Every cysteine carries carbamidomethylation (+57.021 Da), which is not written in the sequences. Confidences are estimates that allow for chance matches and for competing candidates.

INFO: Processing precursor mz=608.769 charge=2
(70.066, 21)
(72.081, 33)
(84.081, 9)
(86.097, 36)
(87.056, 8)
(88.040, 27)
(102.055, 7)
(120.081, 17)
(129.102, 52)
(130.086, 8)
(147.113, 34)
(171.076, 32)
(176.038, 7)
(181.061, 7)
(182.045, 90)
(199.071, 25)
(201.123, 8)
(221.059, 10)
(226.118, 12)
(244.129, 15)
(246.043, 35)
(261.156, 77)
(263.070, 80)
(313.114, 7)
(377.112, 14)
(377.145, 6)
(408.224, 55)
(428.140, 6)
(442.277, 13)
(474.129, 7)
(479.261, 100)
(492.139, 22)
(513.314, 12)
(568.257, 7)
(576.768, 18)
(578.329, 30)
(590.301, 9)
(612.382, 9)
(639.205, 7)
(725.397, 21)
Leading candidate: DM[+15.9949]NDFVAFNK
Posterior probability: 0.99
Modifications: oxidation on M2
Elemental formula: C53H77N13O18S
Cleavages seen: 8 of 9
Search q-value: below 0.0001
Protein match: Endoribonuclease L-PSP (CNAG_04066, J9VJH1)
Position in protein: 107-116
Peaks accounted for:
y1 +K 147.113
y2 +N 261.156
y3 +F 408.224
y4 +A 479.261
y5 +V 578.329
y6 +F 725.397
b2 +DM[+15.9949] 263.070
b3 +N 377.112
b4 +D 492.139
b5 +F 639.205
y1-H2O 129.102
y1-NH3 130.086
y2-NH3 244.129
b2-CH4SO 199.071
b3-CH4SO 313.114
b4-CH4SO 428.140
b4-H2O 474.129
a1 88.040
precursor-CH4SO²⁺ 576.768
int. NDF 377.145
imm(V) 72.081
imm(K-NH3) 84.081
imm(N) 87.056
imm(F) 120.081

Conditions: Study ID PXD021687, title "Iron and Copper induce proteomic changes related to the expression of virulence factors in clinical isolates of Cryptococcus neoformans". Sample from Cryptococcus neoformans VNI. Sample details: strain: clinical isolate 2807 (VNI); material: cytoplasmic protein extract of yeast cells; medium: minimal medium. Cleaved with trypsin. The experiment used Q Exactive HF as its mass spectrometer.